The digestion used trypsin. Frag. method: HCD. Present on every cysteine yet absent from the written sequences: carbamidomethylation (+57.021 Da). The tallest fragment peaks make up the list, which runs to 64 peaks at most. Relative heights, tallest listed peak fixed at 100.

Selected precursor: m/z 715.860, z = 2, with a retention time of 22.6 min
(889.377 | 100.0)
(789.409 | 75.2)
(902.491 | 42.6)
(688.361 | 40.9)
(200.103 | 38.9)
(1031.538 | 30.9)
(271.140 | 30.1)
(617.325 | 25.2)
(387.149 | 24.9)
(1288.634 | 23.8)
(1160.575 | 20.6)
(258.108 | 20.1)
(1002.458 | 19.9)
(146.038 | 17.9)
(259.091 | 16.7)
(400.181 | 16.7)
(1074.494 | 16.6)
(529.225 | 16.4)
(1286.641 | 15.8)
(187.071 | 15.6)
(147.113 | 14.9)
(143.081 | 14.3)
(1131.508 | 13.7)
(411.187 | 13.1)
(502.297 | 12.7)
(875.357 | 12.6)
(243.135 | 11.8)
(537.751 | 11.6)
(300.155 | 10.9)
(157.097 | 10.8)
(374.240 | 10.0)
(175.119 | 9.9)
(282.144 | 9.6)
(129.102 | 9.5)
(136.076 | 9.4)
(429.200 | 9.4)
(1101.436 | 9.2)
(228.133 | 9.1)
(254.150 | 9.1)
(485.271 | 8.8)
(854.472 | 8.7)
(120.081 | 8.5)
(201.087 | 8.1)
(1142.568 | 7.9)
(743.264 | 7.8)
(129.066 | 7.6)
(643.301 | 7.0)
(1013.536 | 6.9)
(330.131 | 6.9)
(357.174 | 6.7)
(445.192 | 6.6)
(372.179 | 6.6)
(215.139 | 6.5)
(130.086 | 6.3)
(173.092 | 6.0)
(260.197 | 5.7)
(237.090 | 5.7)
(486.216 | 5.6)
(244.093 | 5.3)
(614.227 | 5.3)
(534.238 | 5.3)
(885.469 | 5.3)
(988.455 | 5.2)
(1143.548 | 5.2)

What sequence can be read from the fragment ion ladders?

The 2+ precursor ion, m/z 715.860, has neutral mass 1429.705 Da.

Take water plus a proton (19.018) as the start and read the y series from the C-terminus:
y1 147.113: +128.095 = K
y2 260.197: +113.084 = L/I
y3 374.240: +114.043 = N
y4 502.297: +128.057 = Q
y5 617.325: +115.028 = D
y6 688.361: +71.036 = A
y7 789.409: +101.048 = T
y8 902.491: +113.082 = L/I
y9 1031.538: +129.047 = E
y10 1160.575: +129.037 = E
y 1288.634: +128.059 = possibly Q, or A + G (order not shown)
From the final y ion to the whole peptide (MH+): 142.08 = possibly A + A

The b series is read from the N-terminus and starts from a proton (1.007):
b 143.081: +142.074 = possibly A + A
b 200.103: +57.022 = G
b 271.140: +71.037 = A
b 400.181: +129.041 = E
b 529.225: +129.044 = E

What the steps support is [gap 142.074]GAEELTADQNLK; they leave the rest open. Mass does not tell L from I, so L stands for either.

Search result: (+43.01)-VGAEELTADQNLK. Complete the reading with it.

(+43.01)-V weighs 142.074, for the gap of 142.074.
Its calculated mass is 1429.705 Da, and the precursor gives 1429.705.

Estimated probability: 99%
Annotation: 129.066 -> internal GA, 129.102 -> y1-H2O, 130.086 -> y1-NH3, 143.081 -> b1, 147.113 -> y1, 173.092 -> internal TA, 187.071 -> internal AD, 200.103 -> b2, 201.087 -> internal AE, 215.139 -> internal LT, 228.133 -> internal NL, 243.135 -> internal EL, 244.093 -> internal DQ, 258.108 -> internal GAE, 259.091 -> internal EE, 260.197 -> y2, 271.140 -> b3, 330.131 -> internal AEE, 374.240 -> y3, 387.149 -> internal GAEE, 400.181 -> b4, 485.271 -> y4-NH3, 502.297 -> y4, 529.225 -> b5, 617.325 -> y5, 688.361 -> y6, 789.409 -> y7, 885.469 -> y8-NH3, 902.491 -> y8, 1031.538 -> y9, 1142.568 -> y10-H2O, 1143.548 -> y10-NH3, 1160.575 -> y10, 1288.634 -> y12